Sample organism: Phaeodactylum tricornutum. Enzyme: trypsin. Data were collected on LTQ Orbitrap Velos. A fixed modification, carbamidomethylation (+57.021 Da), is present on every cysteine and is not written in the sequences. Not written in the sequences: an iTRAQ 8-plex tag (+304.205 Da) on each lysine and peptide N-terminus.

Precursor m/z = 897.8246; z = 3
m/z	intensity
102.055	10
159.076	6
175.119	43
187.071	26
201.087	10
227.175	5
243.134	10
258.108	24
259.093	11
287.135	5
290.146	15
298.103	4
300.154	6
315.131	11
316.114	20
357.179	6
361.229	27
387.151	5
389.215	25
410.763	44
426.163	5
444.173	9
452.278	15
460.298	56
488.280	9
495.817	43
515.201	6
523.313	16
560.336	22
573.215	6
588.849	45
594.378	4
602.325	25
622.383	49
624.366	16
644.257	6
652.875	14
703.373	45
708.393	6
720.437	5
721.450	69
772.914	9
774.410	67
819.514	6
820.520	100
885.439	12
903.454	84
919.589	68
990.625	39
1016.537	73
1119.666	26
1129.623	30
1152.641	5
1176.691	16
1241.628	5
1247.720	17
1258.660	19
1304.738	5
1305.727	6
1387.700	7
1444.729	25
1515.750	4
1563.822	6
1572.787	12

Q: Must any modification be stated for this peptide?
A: No reportable modification.

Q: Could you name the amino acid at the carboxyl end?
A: That is arginine (R).

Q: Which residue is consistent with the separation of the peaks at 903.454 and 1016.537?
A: Difference 113.083, in line with leucine or isoleucine (L/I) (residue mass 113.084).

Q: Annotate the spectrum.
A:
ion	m/z
y1 +R	175.119
y2 +D	290.146
y3 +V	389.215
y4 +V	488.280
y5 +N	602.325
y6 +T	703.373
y7 +A	774.410
y8 +E	903.454
y9 +L	1016.537
y10 +L	1129.623
y11 +E	1258.660
y12 +E	1387.700
y13 +G	1444.729
y14 +A	1515.750
y15 +G	1572.787
b1 +F	452.278
b2 +A	523.313
b3 +V	622.383
b4 +V	721.450
b5 +V	820.520
b6 +V	919.589
b7 +A	990.625
b8 +E	1119.666
b9 +G	1176.691
b10 +A	1247.720
b11 +G	1304.738
y8-H2O	885.439
y11-NH3	1241.628
int. EG-CO	159.076
int. EG	187.071
int. AE	201.087
int. LL	227.175
int. EL	243.134
int. AEG	258.108
int. EE	259.093
int. ATN	287.135
int. GEE-H2O	298.103
int. VAE	300.154
int. EGAG	315.131
int. GEE	316.114
int. AGEE	387.151
imm(E)	102.055

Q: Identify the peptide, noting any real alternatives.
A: FAVVVVAEGAGEELLEATNVVDR
Match confidence: 99%

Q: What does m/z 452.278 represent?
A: The ion b1 gives the peak at m/z 452.278; it corresponds to the first residue (F), charge 1+.

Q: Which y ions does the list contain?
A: y1, y2, y3, y4, y5, y6, y7, y8, y9, y10, y11, y12, y13, y14 and y15.